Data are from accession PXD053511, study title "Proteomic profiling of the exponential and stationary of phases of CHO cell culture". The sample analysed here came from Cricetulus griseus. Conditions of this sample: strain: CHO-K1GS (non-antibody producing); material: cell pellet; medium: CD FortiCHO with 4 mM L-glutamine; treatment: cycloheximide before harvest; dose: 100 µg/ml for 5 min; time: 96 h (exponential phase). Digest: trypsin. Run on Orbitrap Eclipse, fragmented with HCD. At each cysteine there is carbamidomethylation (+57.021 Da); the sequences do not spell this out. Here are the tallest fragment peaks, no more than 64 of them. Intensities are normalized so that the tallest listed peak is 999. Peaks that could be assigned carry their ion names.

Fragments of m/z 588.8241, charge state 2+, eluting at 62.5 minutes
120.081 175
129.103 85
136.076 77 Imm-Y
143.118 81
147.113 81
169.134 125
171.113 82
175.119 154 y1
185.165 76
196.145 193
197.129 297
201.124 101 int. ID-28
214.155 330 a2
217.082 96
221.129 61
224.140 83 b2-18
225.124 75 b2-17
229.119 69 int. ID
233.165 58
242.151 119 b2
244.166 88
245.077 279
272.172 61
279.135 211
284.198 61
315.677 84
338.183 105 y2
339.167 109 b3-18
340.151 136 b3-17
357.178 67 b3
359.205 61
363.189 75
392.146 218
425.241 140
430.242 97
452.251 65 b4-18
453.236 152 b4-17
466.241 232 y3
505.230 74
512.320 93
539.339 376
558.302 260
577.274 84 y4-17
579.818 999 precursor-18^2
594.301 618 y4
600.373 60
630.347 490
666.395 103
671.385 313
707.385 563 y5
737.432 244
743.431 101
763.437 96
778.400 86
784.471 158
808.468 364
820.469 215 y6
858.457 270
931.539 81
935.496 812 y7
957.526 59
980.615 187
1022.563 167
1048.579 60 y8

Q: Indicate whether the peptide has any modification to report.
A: Modifications to report: none.

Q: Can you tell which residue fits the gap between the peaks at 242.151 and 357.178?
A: gap=115.027; residue=aspartate (D); residue mass=115.027

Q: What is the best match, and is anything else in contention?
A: QIDLLQQYR
Confidence in the match: almost certain
Looks chimeric with: KGVNLPGAAVDLPAVSEK (3+, m/z 589.00): y1 147.11, y3 363.19, b5 512.32, y6 630.35, b7 666.40, b8 737.43, y7 743.43, b9 808.47, y8 858.46, y9 957.53, b11 1022.56